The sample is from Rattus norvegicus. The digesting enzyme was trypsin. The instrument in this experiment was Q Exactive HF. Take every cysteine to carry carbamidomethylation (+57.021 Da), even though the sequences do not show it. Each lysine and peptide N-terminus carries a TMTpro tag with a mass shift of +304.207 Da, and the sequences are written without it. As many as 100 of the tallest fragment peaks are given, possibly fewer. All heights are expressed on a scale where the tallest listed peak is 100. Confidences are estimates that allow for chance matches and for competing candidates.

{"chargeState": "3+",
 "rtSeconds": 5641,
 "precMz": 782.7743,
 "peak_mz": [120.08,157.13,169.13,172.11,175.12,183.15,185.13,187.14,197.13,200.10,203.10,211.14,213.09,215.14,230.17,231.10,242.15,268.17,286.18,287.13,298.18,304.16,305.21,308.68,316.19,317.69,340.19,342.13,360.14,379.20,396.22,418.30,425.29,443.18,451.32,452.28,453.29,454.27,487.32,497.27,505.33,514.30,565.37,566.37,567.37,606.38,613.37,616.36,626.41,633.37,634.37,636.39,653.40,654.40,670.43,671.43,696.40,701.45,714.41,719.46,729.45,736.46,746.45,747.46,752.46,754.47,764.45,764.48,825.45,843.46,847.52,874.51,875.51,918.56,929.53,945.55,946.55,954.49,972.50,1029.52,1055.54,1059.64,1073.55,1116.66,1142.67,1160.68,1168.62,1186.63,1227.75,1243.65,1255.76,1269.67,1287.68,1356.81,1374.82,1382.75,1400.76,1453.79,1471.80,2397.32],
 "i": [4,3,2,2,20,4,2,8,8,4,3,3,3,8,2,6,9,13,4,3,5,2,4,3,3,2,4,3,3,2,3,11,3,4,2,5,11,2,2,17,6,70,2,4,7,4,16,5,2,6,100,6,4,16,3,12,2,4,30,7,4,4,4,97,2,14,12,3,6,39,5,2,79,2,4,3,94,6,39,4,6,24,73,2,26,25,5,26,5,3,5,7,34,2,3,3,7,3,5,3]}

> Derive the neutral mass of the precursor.
First m/z − 1.00728, then × 3: 2345.301 Da.

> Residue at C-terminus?
Arginine, symbol R.

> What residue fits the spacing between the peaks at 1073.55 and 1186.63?
They sit 113.08 apart, and that matches leucine or isoleucine (L/I) (residue mass 113.08).

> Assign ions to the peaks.
157.13 → internal AL-CO
169.13 → internal VP-CO
172.11 → internal QA-CO
175.12 → y1
183.15 → internal PL-CO
185.13 → internal AL
187.14 → internal LT-CO
197.13 → internal VP
200.10 → internal QA
203.10 → internal TE-CO
211.14 → internal PL
213.09 → internal TE-H2O
215.14 → internal LT
231.10 → internal TE
242.15 → internal IQ
268.17 → internal ALT-H2O
286.18 → internal ALT
287.13 → y2-NH3
298.18 → internal TVP
304.16 → y2
305.21 → tag ion
316.19 → internal TLT
340.19 → internal PLE
342.13 → internal TEE-H2O
360.14 → internal TEE
418.30 → b1
487.32 → b2-H2O
497.27 → y4-NH3
505.33 → b2
514.30 → y4
606.38 → a3
613.37 → y5
616.36 → b3-H2O
634.37 → b3
696.40 → y6-H2O
714.41 → y6
719.46 → a4
729.45 → b4-H2O
747.46 → b4
825.45 → y7-H2O
843.46 → y7
847.52 → a5
875.51 → b5
918.56 → a6
929.53 → b6-NH3
946.55 → b6
954.49 → y8-H2O
972.50 → y8
1055.54 → y9-H2O
1059.64 → b7
1073.55 → y9
1142.67 → b8-H2O
1160.68 → b8
1168.62 → y10-H2O
1186.63 → y10
1255.76 → b9-H2O
1269.67 → y11-H2O
1287.68 → y11
1356.81 → b10-H2O
1374.82 → b10
1382.75 → y12-H2O
1400.76 → y12
1453.79 → y13-H2O
1471.80 → y13

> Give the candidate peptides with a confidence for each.
LSEIQALTLTEETVPLER (confidence 99%)

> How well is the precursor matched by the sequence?
That is an error of -0.2 ppm, since the calculated m/z is 782.7744.

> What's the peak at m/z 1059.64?
Identity of m/z 1059.64: b7 - the first 7 residues (LSEIQAL), charge 1+.

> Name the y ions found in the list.
y1, y2, y4, y5, y6, y7, y8, y9, y10, y11, y12 and y13.